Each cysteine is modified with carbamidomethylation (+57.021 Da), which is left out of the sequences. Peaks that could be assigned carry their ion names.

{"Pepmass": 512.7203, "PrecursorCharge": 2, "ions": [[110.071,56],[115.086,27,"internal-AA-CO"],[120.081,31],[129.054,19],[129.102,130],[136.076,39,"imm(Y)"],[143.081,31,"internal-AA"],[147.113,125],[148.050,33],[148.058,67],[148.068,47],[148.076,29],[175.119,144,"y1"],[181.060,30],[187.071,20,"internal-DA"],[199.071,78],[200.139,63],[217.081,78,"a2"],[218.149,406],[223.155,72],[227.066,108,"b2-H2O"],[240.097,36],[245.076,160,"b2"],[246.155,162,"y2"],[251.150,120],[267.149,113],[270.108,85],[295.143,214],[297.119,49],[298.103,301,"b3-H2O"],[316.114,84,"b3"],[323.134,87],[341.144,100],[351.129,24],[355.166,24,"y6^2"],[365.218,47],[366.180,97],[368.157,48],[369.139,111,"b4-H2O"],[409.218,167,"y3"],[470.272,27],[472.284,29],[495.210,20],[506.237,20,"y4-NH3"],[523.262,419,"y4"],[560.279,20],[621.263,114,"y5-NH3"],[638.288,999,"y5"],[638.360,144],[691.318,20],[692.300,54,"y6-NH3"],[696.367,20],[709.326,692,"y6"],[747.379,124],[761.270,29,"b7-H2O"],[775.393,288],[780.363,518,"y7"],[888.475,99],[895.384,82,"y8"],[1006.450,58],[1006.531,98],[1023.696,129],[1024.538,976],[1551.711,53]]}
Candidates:
- EDAAN[Deamidated]NYAR [strong]
Elemental formula: C41H61N13O18
Calculated mass: 1023.4258 Da
Precursor error: +0.3 ppm
Matched intensity: 50%
Backbone bonds with an ion: 8 of 8

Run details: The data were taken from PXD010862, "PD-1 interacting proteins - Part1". The biological material was derived from Mus musculus. The sample: material: CD4+ effector T cells; extract: Strep-Tactin affinity purification of PD-1 complexes. enzyme=trypsin. What were the spectra measured on? Orbitrap Fusion Lumos. Charge deconvolution was applied to those fragments whose charge was readable.